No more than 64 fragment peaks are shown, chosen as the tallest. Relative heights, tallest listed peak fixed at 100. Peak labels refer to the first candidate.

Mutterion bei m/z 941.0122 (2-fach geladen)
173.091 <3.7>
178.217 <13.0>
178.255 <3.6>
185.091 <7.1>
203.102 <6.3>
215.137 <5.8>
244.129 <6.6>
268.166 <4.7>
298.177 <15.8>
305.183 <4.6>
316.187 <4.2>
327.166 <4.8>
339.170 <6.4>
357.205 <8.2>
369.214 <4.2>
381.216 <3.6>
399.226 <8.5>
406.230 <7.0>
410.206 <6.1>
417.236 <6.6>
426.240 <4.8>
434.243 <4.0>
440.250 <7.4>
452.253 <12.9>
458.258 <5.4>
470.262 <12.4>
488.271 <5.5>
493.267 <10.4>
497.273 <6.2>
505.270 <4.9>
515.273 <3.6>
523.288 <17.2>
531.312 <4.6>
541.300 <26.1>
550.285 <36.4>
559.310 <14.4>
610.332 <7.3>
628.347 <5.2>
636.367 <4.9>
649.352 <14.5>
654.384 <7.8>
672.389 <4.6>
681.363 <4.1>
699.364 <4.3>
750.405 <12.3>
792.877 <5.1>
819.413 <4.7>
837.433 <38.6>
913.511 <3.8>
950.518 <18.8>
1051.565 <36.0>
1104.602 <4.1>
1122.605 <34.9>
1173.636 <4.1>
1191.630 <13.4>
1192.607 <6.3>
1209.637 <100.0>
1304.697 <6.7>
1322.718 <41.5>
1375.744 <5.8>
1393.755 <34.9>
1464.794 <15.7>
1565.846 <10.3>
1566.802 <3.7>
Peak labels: 305.183 y3 +SAK, 406.230 y4 +T, 493.267 y5 +S, 550.285 y6 +G, 649.352 y7 +V, 750.405 y8 +T, 837.433 y9 +S, 950.518 y10 +L, 1051.565 y11 +T, 1122.605 y12 +A, 1209.637 y13 +S, 1322.718 y14 +I, 1393.755 y15 +A, 1464.794 y16 +A, 1565.846 y17 +T, 203.102 b2 +TT, 316.187 b3 +L, 417.236 b4 +T, 488.271 b5 +A, 559.310 b6 +A, 672.389 b7 +I, 819.413 y9-18, 1104.602 y12-18, 1191.630 y13-18, 1192.607 y13-17, 1304.697 y14-18, 1375.744 y15-18, 185.091 b2-18, 298.177 b3-18, 399.226 b4-18, 470.262 b5-18, 541.300 b6-18, 654.384 b7-18, 913.511 b10-18, 531.312 a6, 173.091 internal TA, 244.129 internal TAA
Plausible peptides:
* TTLTAAISATLSTVGSTSAK [0.99]
Modified residues: none | Elemental formula: C79H141N21O31 | Calculated mass: 1880.0102 Da | Precursor error: -0.2 ppm | Cleavages seen: 16 of 19 | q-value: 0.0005 | Protein match: Elongation factor Tu, chloroplastic (tufA, M9PQP5)

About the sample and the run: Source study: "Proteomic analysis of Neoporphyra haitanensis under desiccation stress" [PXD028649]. In terms of species, the sample is from Pyropia haitanensis. The sample: material: thalli; treatment: desiccation to 5% relative water content. The proteins had been digested by trypsin. The measurements used Orbitrap Fusion Lumos as the mass spectrometer and HCD for fragmentation.